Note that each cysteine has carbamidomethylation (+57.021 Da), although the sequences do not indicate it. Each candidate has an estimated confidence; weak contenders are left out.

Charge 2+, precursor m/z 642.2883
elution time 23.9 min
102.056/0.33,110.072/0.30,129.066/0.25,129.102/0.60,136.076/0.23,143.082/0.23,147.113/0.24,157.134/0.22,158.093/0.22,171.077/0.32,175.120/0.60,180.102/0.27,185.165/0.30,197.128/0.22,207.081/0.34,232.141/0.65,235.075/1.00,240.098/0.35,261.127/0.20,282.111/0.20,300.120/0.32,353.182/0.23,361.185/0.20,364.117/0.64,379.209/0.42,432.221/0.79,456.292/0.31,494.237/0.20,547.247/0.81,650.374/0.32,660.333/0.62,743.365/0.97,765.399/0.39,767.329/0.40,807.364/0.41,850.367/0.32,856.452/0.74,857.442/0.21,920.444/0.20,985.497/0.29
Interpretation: M(ox)SEIM(ox)IDAEGR, probability 99%
Chemical formula: C50H86N14O21S2; Calculated mass: 1282.5533 Da; Precursor mass error: +6.8 ppm; Source protein: dipeptidyl-peptidase IV (DPP8, A0ABI7YAX5); Protein positions: 345-355; Precursor neutral mass: 1282.562 Da
Fragment ions:
- y_1, 175.120
- y_2, 232.141
- y_3, 361.185
- y_4, 432.221
- y_5, 547.247
- y_6, 660.333
- y_7, 807.364
- y_8, 920.444
- b_2, 235.075
- b_3, 364.117
- y_1-NH3, 158.093
- y_7-CH4SO, 743.365
- y_8-CH4SO, 856.452
- y_9-CH4SO, 985.497
- b_2-CH4SO, 171.077
- b_3-CH4SO, 300.120
- a_2, 207.081
- int. IM(ox), 261.127
- E immonium, 102.056

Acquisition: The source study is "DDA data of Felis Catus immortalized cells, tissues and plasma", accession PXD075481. The analysed material came from Felis catus. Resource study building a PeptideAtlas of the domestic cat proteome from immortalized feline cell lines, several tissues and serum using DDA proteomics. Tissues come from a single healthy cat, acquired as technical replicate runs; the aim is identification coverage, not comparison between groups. Experimental condition: material: brain tissue; health: healthy. Proteolytic enzyme: trypsin. Note that the data were acquired on Q Exactive HF with HCD fragmentation.